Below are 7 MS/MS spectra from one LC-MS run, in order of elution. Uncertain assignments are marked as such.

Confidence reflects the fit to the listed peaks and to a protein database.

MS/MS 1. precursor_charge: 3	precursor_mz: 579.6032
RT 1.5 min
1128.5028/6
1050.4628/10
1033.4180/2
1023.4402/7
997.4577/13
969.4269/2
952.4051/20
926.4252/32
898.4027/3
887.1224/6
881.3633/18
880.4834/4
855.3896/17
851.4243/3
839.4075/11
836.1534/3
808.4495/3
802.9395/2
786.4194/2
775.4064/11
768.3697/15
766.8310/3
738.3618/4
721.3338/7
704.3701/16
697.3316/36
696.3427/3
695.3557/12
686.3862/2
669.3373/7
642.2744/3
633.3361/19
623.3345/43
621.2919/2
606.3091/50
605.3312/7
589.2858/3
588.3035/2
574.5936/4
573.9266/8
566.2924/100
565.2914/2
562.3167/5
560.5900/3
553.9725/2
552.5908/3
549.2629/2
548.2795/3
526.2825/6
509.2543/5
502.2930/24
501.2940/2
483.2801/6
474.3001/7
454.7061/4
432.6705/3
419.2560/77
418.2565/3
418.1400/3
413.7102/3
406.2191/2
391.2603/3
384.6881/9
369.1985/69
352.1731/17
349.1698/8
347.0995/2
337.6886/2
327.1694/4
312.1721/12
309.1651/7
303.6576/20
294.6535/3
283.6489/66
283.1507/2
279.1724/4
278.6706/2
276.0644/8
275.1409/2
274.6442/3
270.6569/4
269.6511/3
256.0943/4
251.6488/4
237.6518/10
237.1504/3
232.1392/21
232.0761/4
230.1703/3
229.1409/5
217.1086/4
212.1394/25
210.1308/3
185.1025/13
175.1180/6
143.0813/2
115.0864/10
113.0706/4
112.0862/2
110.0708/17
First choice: [+304.2071]-NM[+15.9949]MAAC[+57.0215]DPR[+0.9840]HGR 90%
Modifications: a TMTpro tag on the N-terminus, oxidation on M2, carbamidomethylation on C6 and citrullination on R9 | Explained intensity: 66%
Peak assignments: 110.0708: immonium H | 112.0862: immonium R-NH3 | 115.0864: int AA-CO | 143.0813: int AA | 175.1180: y1 | 185.1025: y3²⁺ | 232.0761: int AC[+57.0215] | 232.1392: y2 | 276.0644: int C[+57.0215]D | 303.6576: y5-NH3²⁺ | 312.1721: y5²⁺ | 347.0995: int AC[+57.0215]D | 352.1731: y3-NH3 | 369.1985: y3 | 391.2603: a1 | 418.1400: int AAC[+57.0215]D | 419.2560: b1 | 502.2930: b2-CH4SO | 509.2543: y4-NH3 | 526.2825: y4 | 548.2795: b2-H2O | 549.2629: b2-NH3 | 566.2924: b2 | 573.9266: p-NH3³⁺ | 606.3091: y5-NH3 | 623.3345: y5 | 633.3361: b3-CH4SO | 669.3373: a3 | 697.3316: b3 | 704.3701: b4-CH4SO | 721.3338: y6-NH3 | 738.3618: y6 | 768.3697: b4 | 775.4064: b5-CH4SO | 839.4075: b5 | 881.3633: y7-NH3 | 898.4027: y7 | 952.4051: y8-NH3 | 969.4269: y8 | 1023.4402: y9-NH3 | 1050.4628: b7-CH4SO

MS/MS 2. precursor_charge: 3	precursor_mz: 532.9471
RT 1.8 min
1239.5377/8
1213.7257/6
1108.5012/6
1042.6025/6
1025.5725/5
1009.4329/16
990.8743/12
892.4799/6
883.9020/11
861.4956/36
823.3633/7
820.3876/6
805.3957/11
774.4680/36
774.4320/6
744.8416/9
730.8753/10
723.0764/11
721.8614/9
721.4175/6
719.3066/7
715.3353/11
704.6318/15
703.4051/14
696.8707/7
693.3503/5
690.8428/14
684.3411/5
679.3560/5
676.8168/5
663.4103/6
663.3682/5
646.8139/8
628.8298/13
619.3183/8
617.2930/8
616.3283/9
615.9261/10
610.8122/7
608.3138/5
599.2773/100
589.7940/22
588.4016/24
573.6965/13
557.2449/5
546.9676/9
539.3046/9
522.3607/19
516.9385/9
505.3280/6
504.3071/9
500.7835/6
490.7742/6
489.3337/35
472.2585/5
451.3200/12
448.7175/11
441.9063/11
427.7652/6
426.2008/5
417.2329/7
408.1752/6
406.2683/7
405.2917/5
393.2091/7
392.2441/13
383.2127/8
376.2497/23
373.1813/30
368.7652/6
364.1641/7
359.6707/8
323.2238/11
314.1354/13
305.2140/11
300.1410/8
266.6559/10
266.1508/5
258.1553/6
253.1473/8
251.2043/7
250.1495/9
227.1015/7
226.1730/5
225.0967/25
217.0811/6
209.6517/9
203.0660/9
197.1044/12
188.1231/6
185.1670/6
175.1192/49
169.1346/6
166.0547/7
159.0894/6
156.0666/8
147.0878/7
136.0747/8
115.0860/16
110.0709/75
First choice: [+304.2071]-ALVADSHPES[-18.0106]ER 65%; [+304.2071]-ALVADSHPESE[-18.0106]R 25%
Peak assignments under the best match: 110.0709: immonium H | 175.1192: y1 | 300.1410: y5²⁺ | 305.2140: tag ion | 359.6707: y6-H2O²⁺ | 373.1813: y3 | 376.2497: b1 | 489.3337: b2 | 490.7742: b7-H2O²⁺ | 539.3046: b8-H2O²⁺ | 588.4016: b3 | 599.2773: y5 | 719.3066: y6-NH3 | 774.4680: b5 | 823.3633: y7 | 861.4956: b6 | 1009.4329: y9 | 1108.5012: y10

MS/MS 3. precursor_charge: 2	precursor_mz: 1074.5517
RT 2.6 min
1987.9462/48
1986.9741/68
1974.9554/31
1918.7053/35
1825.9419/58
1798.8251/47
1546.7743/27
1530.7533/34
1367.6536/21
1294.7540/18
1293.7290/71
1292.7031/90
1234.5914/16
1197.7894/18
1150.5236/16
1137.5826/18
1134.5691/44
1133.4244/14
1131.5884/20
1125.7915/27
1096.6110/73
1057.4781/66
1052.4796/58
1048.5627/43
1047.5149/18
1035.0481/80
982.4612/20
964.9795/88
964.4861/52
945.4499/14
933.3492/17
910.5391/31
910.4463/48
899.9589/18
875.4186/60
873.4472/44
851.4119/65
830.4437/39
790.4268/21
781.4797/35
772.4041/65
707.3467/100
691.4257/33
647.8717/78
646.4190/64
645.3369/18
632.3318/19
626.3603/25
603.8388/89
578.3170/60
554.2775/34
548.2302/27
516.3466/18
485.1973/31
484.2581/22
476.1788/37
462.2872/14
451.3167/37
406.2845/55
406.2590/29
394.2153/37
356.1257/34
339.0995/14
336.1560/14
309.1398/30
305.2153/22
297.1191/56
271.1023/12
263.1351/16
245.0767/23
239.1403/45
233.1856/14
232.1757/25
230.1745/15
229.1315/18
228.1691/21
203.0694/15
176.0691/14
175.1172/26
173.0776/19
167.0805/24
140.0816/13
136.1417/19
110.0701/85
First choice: [+304.2071]-TGN[+0.9840]ESGSNLSDSGSVK[+304.2071] 55%
Peak assignments: 305.2153: tag ion | 406.2590: b1 | 451.3167: y1 | 578.3170: b3 | 707.3467: b4 | 781.4797: y5 | 851.4119: b6 | 1052.4796: b8 | 1096.6110: y8 | 1234.5914: b10-H2O

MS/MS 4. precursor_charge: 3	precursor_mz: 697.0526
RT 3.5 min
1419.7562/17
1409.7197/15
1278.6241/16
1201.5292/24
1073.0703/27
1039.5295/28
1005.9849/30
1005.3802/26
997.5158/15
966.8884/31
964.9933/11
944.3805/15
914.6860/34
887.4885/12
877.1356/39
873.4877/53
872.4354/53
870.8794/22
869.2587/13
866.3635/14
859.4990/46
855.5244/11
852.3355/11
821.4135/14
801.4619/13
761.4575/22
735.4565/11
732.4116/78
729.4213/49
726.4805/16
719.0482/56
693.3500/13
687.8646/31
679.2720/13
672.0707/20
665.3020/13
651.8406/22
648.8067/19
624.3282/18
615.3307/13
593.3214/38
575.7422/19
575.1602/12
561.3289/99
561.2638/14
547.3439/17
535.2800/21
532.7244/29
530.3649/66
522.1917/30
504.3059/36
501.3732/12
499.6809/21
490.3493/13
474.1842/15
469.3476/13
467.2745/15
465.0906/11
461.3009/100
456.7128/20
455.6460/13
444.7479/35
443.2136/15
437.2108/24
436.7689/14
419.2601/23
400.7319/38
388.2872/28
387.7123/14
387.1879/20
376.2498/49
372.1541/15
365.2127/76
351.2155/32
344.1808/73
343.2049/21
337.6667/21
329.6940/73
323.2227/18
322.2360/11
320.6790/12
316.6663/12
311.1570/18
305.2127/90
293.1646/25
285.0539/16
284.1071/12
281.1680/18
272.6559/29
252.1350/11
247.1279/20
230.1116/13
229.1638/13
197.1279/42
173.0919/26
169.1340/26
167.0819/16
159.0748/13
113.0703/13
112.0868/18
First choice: [+304.2071]-AQGPAASAEEPK[+304.2071]PVE 99%
Modifications: a TMTpro tag on the N-terminus and a TMTpro tag on K12 | Explained intensity: 22%
Peak assignments: 247.1279: y2 | 305.2127: tag ion | 344.1808: y3 | 376.2498: b1 | 504.3059: b2 | 561.3289: b3 | 593.3214: y8-NH3²⁺ | 729.4213: b5 | 855.5244: y5-H2O | 859.4990: a7 | 873.4877: b12²⁺ | 887.4885: b7

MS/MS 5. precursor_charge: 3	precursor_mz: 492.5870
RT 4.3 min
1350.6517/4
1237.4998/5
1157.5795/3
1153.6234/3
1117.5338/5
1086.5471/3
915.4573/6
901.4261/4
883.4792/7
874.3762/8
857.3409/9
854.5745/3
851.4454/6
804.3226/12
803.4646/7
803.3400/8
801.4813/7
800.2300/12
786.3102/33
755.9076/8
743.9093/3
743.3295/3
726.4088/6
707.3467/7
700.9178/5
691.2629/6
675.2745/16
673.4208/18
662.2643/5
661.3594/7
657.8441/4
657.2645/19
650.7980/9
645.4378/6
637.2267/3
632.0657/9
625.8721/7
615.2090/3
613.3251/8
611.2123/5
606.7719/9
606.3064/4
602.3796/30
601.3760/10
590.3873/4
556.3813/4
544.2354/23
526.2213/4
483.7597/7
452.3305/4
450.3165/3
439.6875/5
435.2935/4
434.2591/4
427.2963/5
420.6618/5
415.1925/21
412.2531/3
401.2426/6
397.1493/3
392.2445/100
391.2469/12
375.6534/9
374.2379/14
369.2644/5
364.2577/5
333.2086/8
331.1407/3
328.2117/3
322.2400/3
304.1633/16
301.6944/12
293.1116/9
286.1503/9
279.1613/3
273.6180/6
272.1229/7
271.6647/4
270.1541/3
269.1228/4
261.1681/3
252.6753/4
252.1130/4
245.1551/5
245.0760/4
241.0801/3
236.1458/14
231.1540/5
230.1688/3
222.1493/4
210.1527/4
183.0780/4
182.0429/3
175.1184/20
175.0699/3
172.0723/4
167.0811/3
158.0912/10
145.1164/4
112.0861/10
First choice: [+304.2071]-SPLAQMEEE[-18.0106]R 60%; [+304.2071]-SPLAQMEE[-18.0106]ER 25%
Peak assignments under the best match: 112.0861: immonium R-NH3 | 158.0912: y1-NH3 | 175.1184: y1 | 241.0801: int EE[-18.0106] | 269.1228: y2-NH3 | 286.1503: y2 | 331.1407: int AQM | 392.2445: b1 | 415.1925: y3 | 526.2213: y4-H2O | 544.2354: y4 | 602.3796: b3 | 657.2645: y5-H2O | 673.4208: b4 | 675.2745: y5 | 786.3102: y6-NH3 | 801.4813: b5 | 803.3400: y6 | 857.3409: y7-NH3 | 874.3762: y7

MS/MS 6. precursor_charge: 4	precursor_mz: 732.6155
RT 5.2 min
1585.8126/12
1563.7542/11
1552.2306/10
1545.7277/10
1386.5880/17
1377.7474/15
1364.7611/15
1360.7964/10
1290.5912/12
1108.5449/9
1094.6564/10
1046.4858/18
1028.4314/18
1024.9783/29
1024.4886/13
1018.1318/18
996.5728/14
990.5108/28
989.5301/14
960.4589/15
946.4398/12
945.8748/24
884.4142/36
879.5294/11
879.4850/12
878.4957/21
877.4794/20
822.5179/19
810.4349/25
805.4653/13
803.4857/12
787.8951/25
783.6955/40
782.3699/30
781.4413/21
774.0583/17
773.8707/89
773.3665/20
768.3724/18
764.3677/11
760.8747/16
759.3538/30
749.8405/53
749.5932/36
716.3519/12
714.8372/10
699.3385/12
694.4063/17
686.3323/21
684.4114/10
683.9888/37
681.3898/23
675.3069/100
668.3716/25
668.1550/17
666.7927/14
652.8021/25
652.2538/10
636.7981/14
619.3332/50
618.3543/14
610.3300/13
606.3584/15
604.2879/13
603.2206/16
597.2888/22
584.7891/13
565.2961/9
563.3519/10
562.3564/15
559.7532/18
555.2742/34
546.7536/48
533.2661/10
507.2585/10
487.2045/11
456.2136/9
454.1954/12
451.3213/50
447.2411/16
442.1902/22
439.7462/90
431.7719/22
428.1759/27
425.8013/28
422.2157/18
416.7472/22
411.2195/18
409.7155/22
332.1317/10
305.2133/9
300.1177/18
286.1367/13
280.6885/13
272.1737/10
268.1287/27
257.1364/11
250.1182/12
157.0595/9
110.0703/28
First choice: [+304.2071]-MEFHDQQELTPSTAEPSDQK[+304.2071] at M+1 90%
Modifications: a TMTpro tag on the N-terminus and a TMTpro tag on K20 | Explained intensity: 36%
Peak assignments: 110.0703: immonium H | 268.1287: int TPS-H2O | 286.1367: int TPS | 300.1177: int PSD | 305.2133: tag ion | 428.1759: int PSDQ | 439.7462: y5²⁺ | 451.3213: y1 | 546.7536: b6²⁺ | 562.3564: y2-NH3 | 565.2961: b2 | 666.7927: b8-NH3²⁺ | 675.3069: b8²⁺ | 694.4063: y3 | 773.3665: b10-H2O²⁺ | 773.8707: b10-NH3²⁺ | 781.4413: y4 | 782.3699: b10²⁺ | 878.4957: y5 | 946.4398: b5-H2O | 960.4589: b14²⁺ | 989.5301: y6-H2O | 990.5108: y6-NH3 | 1024.9783: b15²⁺ | 1545.7277: b10-H2O | 1563.7542: b10

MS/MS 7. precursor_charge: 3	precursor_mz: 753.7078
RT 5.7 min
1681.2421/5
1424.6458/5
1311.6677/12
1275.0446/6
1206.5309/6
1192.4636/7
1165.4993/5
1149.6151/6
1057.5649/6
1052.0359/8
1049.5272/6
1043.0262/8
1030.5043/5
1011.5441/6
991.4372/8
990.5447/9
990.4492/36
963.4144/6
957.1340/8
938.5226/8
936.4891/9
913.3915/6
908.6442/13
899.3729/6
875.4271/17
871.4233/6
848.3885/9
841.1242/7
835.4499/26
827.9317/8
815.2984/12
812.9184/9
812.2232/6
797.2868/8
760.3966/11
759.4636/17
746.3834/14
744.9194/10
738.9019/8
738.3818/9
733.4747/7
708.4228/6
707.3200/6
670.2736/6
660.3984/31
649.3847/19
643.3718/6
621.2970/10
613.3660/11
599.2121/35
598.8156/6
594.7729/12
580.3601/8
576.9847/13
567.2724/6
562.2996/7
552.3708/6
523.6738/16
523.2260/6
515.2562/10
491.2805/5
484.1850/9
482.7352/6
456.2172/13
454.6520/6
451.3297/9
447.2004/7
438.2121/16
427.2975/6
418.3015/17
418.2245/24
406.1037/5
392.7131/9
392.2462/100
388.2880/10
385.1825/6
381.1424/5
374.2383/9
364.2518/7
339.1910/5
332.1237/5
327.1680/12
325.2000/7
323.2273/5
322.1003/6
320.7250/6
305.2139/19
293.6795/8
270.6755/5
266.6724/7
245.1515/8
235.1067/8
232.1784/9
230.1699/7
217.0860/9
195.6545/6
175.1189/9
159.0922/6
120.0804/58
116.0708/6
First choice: [+304.2071]-SPPC[+57.0215]EDFSVTGES[-18.0106]EK[+304.2071] 85%
Modifications: a TMTpro tag on the N-terminus, carbamidomethylation on C4, dehydration on S13 and a TMTpro tag on K15 | Explained intensity: 37%
Peak assignments: 120.0804: immonium F | 305.2139: tag ion | 325.2000: y3²⁺ | 364.2518: a1 | 392.2462: b1 | 418.2245: y5²⁺ | 484.1850: int PPC[+57.0215]E | 580.3601: y2 | 599.2121: int PPC[+57.0215]ED | 649.3847: y3 | 746.3834: b4 | 835.4499: y5 | 875.4271: b5 | 936.4891: y6 | 990.4492: b6 | 1206.5309: b8-H2O | 1424.6458: b10

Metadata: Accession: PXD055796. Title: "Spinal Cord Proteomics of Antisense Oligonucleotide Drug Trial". The sample was prepared from Homo sapiens. Sample details: run type: fraction series; material: spinal cord tissue; extract: high-pH reversed-phase peptide fraction; fraction: 49. The digesting enzyme was trypsin. Mass spectrometer: Orbitrap Astral. Fragmentation method: HCD.